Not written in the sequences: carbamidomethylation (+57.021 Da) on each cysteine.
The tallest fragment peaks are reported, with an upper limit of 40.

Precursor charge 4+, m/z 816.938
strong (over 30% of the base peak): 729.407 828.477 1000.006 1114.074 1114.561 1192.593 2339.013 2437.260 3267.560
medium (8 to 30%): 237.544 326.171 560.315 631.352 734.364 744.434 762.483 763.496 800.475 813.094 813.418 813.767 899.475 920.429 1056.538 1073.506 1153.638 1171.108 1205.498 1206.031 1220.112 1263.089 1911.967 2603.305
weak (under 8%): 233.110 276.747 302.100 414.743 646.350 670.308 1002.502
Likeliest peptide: MNRTILVPIDISDSELTQRVISHVEAEAK
Estimated probability: 0.90
Mods: none; Molecular formula: C140H238N40O47S; Calculated monoisotopic mass: 3263.7184 Da; Share of listed intensity explained: 50%; Backbone bonds with an ion: 8 of 28; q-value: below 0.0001
Peak labels: 828.477 is b(7), 2437.260 is y(22), 1114.074 is y(20)++, 1000.006 is y(18)++, 729.407 is b(6), 326.171 is PID internal, 1911.967 is y(17), 1153.638 is b(10), 1056.538 is y(19)++, 899.475 is b(16)++, 813.094 is y(22)+++, 646.350 is y(6), 414.743 is b(7)++

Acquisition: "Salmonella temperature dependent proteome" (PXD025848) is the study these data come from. Taxonomy: Salmonella enterica subsp. enterica serovar Typhimurium str. 14028S. Sample details: strain: 14028s (NCTC 12023); genotype: wild type; material: whole cell lysate; treatment: growth temperature 20 °C; medium: LB medium. The digestion used trypsin. Analysis was carried out on Q Exactive.